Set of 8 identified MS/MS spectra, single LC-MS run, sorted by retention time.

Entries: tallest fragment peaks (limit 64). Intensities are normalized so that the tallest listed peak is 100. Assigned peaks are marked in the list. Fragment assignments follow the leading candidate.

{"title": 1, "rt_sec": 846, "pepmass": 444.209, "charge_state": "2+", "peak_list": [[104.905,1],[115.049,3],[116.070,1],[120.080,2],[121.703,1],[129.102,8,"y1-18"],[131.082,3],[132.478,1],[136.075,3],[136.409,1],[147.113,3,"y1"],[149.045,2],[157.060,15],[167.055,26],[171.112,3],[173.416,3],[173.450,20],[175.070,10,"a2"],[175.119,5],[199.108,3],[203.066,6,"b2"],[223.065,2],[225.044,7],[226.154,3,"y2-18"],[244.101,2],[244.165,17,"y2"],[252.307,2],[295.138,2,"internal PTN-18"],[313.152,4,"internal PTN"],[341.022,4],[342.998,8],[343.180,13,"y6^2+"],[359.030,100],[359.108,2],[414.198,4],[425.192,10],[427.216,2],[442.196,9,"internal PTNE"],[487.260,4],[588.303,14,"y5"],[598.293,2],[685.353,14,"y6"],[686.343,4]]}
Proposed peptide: SDPTNEPK
Confidence: 0.99
Modifications: none
Theoretical neutral mass: 886.4032 Da
Residues whose order the peaks leave open: S1-D2, T4-E6

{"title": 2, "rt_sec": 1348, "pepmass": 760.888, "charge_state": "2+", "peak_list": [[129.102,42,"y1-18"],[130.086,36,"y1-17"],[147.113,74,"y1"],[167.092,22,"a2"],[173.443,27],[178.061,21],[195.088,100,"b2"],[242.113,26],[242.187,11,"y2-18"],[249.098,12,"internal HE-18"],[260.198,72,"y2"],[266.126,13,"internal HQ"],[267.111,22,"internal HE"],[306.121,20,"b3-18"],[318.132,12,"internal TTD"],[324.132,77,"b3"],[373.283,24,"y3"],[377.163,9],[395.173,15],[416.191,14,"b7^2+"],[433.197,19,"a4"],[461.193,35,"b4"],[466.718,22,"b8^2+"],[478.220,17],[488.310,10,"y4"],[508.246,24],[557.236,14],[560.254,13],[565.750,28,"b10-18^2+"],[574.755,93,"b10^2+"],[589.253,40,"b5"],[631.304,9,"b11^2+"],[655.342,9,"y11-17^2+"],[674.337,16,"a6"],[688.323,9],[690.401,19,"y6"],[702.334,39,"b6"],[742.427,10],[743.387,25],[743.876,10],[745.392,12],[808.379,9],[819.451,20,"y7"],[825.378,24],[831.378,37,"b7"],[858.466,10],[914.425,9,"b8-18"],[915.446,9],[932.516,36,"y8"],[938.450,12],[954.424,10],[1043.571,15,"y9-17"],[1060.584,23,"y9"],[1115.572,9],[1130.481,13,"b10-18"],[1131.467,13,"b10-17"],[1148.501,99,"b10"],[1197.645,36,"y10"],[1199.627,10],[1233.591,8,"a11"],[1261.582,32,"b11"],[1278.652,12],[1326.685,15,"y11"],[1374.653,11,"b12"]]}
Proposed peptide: GHEHQLETTDILK
Confidence: 0.99
Modifications: none
Theoretical neutral mass: 1519.7631 Da
Residues whose order the peaks leave open: G1-H2

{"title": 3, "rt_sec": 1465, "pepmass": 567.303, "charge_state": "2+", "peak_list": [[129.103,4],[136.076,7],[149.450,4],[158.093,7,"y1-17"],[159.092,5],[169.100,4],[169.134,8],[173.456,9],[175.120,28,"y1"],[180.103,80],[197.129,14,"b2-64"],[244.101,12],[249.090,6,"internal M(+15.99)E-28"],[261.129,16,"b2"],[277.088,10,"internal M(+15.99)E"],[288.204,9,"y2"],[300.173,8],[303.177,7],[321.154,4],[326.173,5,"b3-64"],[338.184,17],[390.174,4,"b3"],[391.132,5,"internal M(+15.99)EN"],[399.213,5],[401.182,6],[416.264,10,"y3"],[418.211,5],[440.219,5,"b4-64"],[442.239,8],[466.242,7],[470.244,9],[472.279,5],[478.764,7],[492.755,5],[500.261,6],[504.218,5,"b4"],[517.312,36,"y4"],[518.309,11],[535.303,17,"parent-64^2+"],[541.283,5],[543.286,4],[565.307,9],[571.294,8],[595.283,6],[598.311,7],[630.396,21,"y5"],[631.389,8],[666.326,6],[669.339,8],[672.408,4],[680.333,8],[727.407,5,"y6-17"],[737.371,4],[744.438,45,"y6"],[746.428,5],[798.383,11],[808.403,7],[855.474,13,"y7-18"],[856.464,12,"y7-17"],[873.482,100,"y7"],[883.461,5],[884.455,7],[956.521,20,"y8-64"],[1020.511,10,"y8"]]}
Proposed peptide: IM(+15.99)ENLTQIR
Confidence: 0.99
Modifications: oxidation on M2
Theoretical neutral mass: 1132.5910 Da
Residues whose order the peaks leave open: none

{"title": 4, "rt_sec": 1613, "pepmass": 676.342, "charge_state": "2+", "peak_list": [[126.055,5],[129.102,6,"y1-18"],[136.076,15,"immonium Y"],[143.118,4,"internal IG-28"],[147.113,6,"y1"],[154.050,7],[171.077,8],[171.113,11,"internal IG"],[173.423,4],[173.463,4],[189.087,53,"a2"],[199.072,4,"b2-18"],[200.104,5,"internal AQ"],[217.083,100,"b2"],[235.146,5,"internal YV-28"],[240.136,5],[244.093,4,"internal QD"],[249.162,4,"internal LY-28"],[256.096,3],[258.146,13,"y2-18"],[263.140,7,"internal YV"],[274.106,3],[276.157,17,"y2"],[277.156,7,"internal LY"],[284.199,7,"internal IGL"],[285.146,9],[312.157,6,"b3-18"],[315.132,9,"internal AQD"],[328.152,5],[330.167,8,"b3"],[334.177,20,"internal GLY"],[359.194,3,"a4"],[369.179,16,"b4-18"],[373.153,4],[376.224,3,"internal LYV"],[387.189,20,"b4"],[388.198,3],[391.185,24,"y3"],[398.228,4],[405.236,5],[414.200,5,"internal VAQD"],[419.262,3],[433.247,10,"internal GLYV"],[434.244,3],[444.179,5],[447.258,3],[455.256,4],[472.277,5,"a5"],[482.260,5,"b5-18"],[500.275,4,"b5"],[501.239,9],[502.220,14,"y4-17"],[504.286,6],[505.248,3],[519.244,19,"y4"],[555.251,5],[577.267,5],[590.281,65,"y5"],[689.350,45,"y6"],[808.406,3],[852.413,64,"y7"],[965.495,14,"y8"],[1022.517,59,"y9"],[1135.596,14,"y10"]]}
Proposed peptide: SEIGLYVAQDEK
Confidence: 0.99
Modifications: none
Theoretical neutral mass: 1350.6667 Da
Residues whose order the peaks leave open: S1-E2

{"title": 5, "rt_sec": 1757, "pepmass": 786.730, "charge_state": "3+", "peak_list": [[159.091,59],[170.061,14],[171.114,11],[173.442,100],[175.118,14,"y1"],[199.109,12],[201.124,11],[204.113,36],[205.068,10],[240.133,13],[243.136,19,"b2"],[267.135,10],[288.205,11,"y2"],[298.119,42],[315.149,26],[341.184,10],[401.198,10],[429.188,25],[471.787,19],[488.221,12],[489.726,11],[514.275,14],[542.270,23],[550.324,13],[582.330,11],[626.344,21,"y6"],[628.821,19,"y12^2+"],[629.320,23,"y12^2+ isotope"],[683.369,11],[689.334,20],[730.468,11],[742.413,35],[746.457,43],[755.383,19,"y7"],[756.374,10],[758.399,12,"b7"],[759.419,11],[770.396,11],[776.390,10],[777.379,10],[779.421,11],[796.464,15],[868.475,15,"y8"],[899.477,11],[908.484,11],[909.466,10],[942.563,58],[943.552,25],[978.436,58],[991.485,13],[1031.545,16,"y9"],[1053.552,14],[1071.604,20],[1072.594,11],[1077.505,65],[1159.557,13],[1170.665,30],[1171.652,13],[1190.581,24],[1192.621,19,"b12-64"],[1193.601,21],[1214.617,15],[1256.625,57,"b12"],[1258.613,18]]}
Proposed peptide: LEVGM(+15.99)IVTNEPGAYIEGSHGIR
Confidence: 0.90
Modifications: oxidation on M5
Theoretical neutral mass: 2357.1685 Da
Residues whose order the peaks leave open: L1-E2, V3-V7, T8-E10, P11-G12, G17-G20

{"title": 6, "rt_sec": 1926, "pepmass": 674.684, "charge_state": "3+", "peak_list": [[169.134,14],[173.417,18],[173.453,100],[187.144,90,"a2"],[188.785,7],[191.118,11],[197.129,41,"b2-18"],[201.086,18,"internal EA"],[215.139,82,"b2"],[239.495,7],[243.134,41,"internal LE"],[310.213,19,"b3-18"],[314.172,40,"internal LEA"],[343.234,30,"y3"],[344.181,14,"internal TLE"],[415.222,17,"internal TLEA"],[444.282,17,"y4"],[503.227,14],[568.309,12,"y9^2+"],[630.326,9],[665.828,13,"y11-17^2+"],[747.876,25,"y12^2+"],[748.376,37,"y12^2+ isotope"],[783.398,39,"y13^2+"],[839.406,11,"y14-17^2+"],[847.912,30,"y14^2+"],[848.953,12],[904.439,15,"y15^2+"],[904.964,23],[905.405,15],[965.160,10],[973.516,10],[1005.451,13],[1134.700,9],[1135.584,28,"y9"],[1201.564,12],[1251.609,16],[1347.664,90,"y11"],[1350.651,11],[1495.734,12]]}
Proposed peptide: ITLEAFPDYWRGETPVK
Confidence: 0.99
Modifications: none
Theoretical neutral mass: 2021.0258 Da
Residues whose order the peaks leave open: I1-T2, P7-D8, Y9-E13, P15-K17

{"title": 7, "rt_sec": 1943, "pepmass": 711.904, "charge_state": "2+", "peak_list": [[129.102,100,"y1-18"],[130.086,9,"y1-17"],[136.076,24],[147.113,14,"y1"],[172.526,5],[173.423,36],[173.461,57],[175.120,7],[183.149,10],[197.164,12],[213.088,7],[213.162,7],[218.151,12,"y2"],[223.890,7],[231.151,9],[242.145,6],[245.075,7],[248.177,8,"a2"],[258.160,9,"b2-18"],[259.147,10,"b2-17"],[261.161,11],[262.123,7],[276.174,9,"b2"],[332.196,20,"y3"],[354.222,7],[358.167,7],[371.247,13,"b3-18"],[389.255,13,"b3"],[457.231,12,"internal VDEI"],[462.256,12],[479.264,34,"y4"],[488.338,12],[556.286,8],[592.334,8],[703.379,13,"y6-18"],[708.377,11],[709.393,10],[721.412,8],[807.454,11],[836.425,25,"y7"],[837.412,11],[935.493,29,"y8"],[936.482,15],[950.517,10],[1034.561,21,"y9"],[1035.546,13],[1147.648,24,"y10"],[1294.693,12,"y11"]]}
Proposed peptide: KFLVVDEIFNAK
Confidence: 0.99
Modifications: none
Theoretical neutral mass: 1421.7919 Da
Residues whose order the peaks leave open: D6-I8

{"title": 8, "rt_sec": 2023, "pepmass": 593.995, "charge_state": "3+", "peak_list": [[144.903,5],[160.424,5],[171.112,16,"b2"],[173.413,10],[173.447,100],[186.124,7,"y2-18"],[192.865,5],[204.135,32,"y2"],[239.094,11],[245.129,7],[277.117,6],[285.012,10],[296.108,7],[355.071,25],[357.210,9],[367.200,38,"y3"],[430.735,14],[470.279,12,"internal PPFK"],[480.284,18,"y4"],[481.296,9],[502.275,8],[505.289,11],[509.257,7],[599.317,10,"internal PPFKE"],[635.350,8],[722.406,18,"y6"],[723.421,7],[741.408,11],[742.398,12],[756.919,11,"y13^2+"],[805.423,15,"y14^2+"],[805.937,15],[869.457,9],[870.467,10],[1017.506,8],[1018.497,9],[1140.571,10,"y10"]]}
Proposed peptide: VAPPFKEAAFEILYGK
Confidence: 0.90
Modifications: none
Theoretical neutral mass: 1778.9607 Da
Residues whose order the peaks leave open: V1-A2, P4-K6, E7-F10, E11-I12, G15-K16

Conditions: The biological source of the sample is Fusobacterium nucleatum subsp. nucleatum ATCC 23726. Recorded for this sample: strain: ATCC 23726. The peptides result from digestion with trypsin. How were the spectra acquired? On Orbitrap Fusion, using HCD.